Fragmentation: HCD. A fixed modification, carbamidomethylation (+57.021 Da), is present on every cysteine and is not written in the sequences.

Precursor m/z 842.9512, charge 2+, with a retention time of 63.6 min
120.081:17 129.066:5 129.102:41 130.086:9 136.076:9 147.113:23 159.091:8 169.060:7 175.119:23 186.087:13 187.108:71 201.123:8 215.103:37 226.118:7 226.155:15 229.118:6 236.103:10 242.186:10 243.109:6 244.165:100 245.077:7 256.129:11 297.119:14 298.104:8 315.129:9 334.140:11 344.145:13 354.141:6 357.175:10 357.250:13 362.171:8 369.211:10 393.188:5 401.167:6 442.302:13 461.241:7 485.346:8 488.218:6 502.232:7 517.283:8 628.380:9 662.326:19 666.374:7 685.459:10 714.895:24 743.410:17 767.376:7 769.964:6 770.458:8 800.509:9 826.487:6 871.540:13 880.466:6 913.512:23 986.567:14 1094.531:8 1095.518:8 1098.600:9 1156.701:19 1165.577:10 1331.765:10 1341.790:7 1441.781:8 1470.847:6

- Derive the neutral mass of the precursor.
  1683.888 Da, calculated as (m/z − 1.00728) × 2.

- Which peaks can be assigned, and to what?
  y2 (244.165); a2 (187.108); y1-H2O (129.102); b2 (215.103); y1 (147.113); y2-H2O (226.155); y8 (986.567); int EGQ-H2O (297.119); b3 (344.145); int SLKI (442.302); y7 (871.540); y3 (357.250); y6 (685.459); int EGQ (315.129); y1-NH3 (130.086); imm(W) (159.091); y4 (485.346); int LDWS (502.232); b4 (401.167); int GQG (243.109)

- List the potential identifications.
  DVEGQGLDWSLKIPK
Confidence: near certain, 99%
Could also be: none

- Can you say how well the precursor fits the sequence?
  Calculated m/z: 842.9489; error: +2.8 ppm.

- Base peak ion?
  The ion observed at m/z 244.165 is y2. It represents the last 2 residues (PK), charge 1+.

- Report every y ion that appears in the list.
  y1, y2, y3, y4, y6, y7 and y8.

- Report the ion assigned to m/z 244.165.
  The peak at m/z 244.165 is the ion y2, which here means the last 2 residues (PK), charge 1+.